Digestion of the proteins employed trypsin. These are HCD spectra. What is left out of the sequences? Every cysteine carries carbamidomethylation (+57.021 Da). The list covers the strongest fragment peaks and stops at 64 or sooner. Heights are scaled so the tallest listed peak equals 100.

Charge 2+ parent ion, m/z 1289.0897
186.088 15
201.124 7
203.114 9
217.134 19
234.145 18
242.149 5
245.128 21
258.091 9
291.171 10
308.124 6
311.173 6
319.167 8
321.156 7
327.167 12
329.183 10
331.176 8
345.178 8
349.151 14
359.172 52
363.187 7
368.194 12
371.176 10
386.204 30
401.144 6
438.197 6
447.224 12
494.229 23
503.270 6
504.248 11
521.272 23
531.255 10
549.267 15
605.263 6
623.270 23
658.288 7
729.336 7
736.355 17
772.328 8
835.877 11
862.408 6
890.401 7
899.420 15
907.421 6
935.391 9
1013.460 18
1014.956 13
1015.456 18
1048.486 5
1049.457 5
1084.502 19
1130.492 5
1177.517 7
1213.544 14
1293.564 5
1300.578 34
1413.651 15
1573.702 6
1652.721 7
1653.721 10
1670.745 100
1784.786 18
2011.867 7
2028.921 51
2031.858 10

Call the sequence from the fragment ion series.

Precursor (2+) at m/z 1289.0897: neutral mass 2576.165 Da.

y series, C-terminal end first, starting from the mass of water plus a proton (19.018):
y2 234.145: +215.127 = possibly K + S (order not shown)
y3 363.187: +129.042 = E
y4 494.229: +131.042 = M
y5 623.270: +129.041 = E
y6 736.355: +113.085 = L/I
y7 899.420: +163.065 = Y
y8 1013.460: +114.040 = N
y9 1084.502: +71.042 = A
y10 1213.544: +129.042 = E
y11 1300.578: +87.034 = S
y12 1413.651: +113.073 = L/I
y14 1670.745: +257.094 = possibly C(+57.02) + P, or E + Q (order not shown)
y15 1784.786: +114.041 = N
y17 2028.921: +244.135 = possibly F + P, or L/I + M (order not shown)
Remaining mass between the last y ion and MH+: 548.25 = a stretch of undetermined residues

The b ladder begins at 1.007 (a proton) and is read from the N-terminus:
b2 201.124: +200.117 = possibly L/I + S, or T + V (order not shown)
b3 329.183: +128.059 = Q
b4 386.204: +57.021 = G
b5 549.267: +163.063 = Y

That gives [200.117]QGY[244.135]N[257.094]LSEANYLEME[215.127]; these steps do not settle the rest. L stands for leucine or isoleucine, which have the same mass.

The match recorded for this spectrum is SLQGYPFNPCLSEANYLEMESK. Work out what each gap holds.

Gap 200.117 -> SL (200.116)
Gap 244.135 -> PF (244.121)
Gap 257.094 -> PC(cam) (257.083)
Gap 215.127 -> SK (215.127)
Calculated mass 2576.156 Da; observed 2576.165 Da.

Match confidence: firm
Peak identities:
186.088	internal QG
201.124	b2
217.134	internal PF-CO
234.145	y2
242.149	internal LQ
245.128	internal PF
258.091	internal PC
311.173	b3-H2O
329.183	b3
345.178	y3-H2O
349.151	internal QGY
359.172	internal PFN
363.187	y3
368.194	b4-H2O
371.176	internal PCL
386.204	b4
494.229	y4
521.272	a5
531.255	b5-H2O
549.267	b5
605.263	y5-H2O
623.270	y5
658.288	internal PCLSEA
729.336	internal PFNPCL
736.355	y6
835.877	y14^2+
890.401	b8-NH3
899.420	y7
1013.460	y8
1014.956	y17^2+
1015.456	y17^2+ M+1
1084.502	y9
1213.544	y10
1300.578	y11
1413.651	y12
1573.702	y13
1652.721	y14-H2O
1653.721	y14-NH3
1670.745	y14
1784.786	y15
2011.867	y17-NH3
2028.921	y17